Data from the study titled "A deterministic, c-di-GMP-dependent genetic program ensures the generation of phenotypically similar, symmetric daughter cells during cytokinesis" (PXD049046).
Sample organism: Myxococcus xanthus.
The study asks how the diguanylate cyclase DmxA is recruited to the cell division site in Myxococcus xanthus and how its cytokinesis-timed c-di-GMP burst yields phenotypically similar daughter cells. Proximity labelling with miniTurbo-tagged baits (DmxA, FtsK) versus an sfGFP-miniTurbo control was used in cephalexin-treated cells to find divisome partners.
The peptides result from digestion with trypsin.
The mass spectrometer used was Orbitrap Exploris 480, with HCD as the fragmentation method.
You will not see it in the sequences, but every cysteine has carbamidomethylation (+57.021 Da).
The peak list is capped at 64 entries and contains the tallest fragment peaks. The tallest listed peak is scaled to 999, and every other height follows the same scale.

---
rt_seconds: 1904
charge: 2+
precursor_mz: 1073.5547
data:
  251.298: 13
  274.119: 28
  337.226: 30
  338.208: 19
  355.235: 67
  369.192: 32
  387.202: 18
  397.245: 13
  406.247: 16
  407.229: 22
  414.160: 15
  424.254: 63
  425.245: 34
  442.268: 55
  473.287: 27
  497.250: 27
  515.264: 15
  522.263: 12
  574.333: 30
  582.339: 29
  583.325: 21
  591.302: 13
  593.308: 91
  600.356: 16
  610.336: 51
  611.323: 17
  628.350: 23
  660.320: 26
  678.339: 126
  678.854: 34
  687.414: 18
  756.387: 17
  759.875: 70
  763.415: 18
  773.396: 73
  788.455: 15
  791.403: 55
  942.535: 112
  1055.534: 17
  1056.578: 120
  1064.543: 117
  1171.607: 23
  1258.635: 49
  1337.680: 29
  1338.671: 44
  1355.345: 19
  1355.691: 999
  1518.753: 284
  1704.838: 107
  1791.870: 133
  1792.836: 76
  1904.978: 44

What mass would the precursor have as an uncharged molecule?
The value is 2145.095 Da, the product of (m/z − 1.00728) and 2.

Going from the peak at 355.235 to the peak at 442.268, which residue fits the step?
Gap 87.033: serine (S), residue mass 87.032.

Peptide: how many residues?
Residues: 19.

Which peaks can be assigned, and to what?
274.119 = internal SW; 337.226 = b3-H2O; 338.208 = b3-NH3; 355.235 = b3; 369.192 = internal LSW-H2O; 387.202 = internal LSW; 414.160 = internal PSDN; 424.254 = b4-H2O; 425.245 = b4-NH3; 442.268 = b4; 473.287 = y4; 574.333 = y5; 610.336 = b5-H2O; 611.323 = b5-NH3; 628.350 = b5; 678.339 = y13++; 687.414 = y6; 759.875 = y14++; 763.415 = a6; 773.396 = b6-H2O; 788.455 = y7; 791.403 = b6; 942.535 = y9; 1056.578 = y10; 1064.543 = p-H2O++; 1171.607 = y11; 1258.635 = y12; 1337.680 = y13-H2O; 1338.671 = y13-NH3; 1355.691 = y13; 1518.753 = y14; 1704.838 = y15; 1791.870 = y16; 1904.978 = y17

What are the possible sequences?
QILSWYPSDNPGTLTNLAR (99%)

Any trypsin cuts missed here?
None present.

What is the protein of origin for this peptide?
fructose-bisphosphate aldolase (HNV28_13145, A0A7Y4MRA6), residues 9 to 27 (other genes whose proteins hold it: 1).